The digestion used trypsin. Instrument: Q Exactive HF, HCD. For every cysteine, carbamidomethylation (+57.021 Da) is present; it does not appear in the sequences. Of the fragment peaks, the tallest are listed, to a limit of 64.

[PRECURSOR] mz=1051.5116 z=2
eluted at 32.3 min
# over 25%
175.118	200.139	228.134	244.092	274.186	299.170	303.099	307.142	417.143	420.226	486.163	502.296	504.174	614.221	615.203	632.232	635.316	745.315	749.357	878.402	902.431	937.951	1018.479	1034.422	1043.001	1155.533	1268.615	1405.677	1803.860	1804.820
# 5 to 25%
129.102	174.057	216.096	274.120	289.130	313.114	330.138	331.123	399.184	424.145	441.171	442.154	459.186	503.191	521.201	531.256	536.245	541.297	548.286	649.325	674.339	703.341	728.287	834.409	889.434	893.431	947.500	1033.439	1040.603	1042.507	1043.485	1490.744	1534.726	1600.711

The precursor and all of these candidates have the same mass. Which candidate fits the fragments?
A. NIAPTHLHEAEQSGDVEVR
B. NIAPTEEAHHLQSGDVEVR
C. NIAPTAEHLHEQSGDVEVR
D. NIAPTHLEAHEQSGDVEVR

Answer: C
Totals of matched b and y ions: 12 for A, 11 for B, 17 for C and 14 for D.

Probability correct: 99%
Peak identities: y1 = 175.12, a2 = 200.14, internal QS = 216.10, b2 = 228.13, y2 = 274.19, b3 = 299.17, internal PTAE = 399.18, y4 = 502.30, internal PTAEH = 536.25, internal PTAEHL = 649.33, y6 = 674.34, y12^2+ = 703.34, b8 = 834.41, y8 = 889.43, y16-H2O^2+ = 893.43, y16^2+ = 902.43, y17^2+ = 937.95, y9 = 1018.48, precursor-H2O^2+ = 1042.51, precursor-NH3^2+ = 1043.00, y10 = 1155.53, y11 = 1268.62, y12 = 1405.68, y13 = 1534.73, y16 = 1803.86